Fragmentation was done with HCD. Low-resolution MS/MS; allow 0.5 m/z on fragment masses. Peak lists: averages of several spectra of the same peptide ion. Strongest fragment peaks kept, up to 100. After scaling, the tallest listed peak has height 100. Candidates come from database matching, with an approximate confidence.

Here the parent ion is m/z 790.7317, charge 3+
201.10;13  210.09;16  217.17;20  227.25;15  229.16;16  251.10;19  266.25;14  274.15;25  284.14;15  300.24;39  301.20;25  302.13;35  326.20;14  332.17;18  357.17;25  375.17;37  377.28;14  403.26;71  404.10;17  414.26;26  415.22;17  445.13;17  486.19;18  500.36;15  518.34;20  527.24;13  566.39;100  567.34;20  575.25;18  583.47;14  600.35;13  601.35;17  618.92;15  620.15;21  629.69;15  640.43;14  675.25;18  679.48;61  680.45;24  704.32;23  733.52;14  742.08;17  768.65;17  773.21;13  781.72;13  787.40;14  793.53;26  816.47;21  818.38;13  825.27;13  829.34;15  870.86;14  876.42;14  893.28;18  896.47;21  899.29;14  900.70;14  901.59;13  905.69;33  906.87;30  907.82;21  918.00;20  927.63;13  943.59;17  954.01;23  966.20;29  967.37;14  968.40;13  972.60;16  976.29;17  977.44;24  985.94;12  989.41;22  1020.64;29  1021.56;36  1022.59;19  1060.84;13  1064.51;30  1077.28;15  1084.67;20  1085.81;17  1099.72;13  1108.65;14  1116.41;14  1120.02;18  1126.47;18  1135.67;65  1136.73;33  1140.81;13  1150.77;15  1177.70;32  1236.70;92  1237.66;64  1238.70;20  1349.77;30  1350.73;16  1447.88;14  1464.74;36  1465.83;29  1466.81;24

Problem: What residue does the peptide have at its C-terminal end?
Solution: K = lysine.

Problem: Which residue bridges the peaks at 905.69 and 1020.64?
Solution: A difference of 114.95 is observed; it matches aspartate (D), residue mass 115.03.

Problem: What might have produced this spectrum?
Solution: ESGFDGELADLTDDILIYHL[+6.0201]K, 0.99

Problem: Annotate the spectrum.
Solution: 266.25 = y2, 403.26 = y3, 566.39 = y4, 679.48 = y5, 905.69 = y7, 1020.64 = y8, 1135.67 = y9, 1236.70 = y10, 1349.77 = y11, 1464.74 = y12, 768.65 = y13 2+, 825.27 = y14 2+, 918.00 = y16 2+, 217.17 = b2, 274.15 = b3, 1021.56 = b10, 575.25 = b6-H2O, 704.32 = b7-H2O, 404.10 = y3 M+1, 567.34 = y4 M+1, 680.45 = y5 M+1, 1022.59 = b10 M+1, 1136.73 = y9 M+1, 1237.66 = y10 M+1, 1465.83 = y12 M+1

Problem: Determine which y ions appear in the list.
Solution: y2, y3, y4, y5, y7, y8, y9, y10, y11, y12, y13, y14 and y16.

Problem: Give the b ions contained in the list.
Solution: b2, b3 and b10.